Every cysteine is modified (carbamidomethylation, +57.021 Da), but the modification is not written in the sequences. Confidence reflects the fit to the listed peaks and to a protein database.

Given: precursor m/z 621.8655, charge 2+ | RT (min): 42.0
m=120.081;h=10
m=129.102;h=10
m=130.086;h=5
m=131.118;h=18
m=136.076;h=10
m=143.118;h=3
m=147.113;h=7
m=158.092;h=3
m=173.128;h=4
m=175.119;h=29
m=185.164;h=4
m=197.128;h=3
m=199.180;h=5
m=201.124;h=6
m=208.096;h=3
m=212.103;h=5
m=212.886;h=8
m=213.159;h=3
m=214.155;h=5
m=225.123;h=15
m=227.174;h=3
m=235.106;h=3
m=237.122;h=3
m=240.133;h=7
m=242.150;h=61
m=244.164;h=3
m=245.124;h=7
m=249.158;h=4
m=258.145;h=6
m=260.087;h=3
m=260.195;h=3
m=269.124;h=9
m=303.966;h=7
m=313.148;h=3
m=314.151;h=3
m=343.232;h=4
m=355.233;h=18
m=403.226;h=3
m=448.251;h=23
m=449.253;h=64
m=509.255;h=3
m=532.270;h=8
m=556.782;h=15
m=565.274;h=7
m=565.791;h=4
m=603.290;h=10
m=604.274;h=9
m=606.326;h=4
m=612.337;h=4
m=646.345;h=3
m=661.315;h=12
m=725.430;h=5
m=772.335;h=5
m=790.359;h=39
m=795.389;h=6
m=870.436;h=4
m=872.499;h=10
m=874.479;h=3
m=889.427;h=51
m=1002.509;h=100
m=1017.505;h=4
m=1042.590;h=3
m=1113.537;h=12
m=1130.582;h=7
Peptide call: ISGIFLTNHIK, 0.90
Calculated monoisotopic mass: 1241.7132 Da | Mass error: +2.6 ppm | Matched intensity: 11% | Backbone bonds with an ion: 7 of 10 | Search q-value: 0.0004 | Taxon: Homo sapiens
What each peak is: 120.081 -> imm(F) | 129.102 -> y(1)-H2O | 130.086 -> y(1)-NH3 | 147.113 -> y(1) | 173.128 -> a(2) | 201.124 -> b(2) | 240.133 -> b(3)-H2O | 258.145 -> b(3) | 260.195 -> y(2) | 612.337 -> y(5) | 725.430 -> y(6) | 872.499 -> y(7) | 1042.590 -> y(9)
Probably mixed in: IQLVEEELDR (2+), giving 175.119 -> y(1) | 242.150 -> b(2) | 355.233 -> b(3) | 532.270 -> y(4) | 661.315 -> y(5) | 790.359 -> y(6) | 889.427 -> y(7) | 1002.509 -> y(8)

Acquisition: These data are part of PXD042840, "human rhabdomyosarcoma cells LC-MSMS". Sample species: Homo sapiens. Conditions of this sample: strain: RD cell line; EV-A71 strain H; material: cells; medium: DMEM with 2% FBS; treatment: EV-A71 infection + Pien Tze Huang; dose: 20 µg/mL Pien Tze Huang; MOI 0.01; time: 24 h. Cleavage enzyme: trypsin. Which instrument and fragmentation? Q Exactive HF and HCD.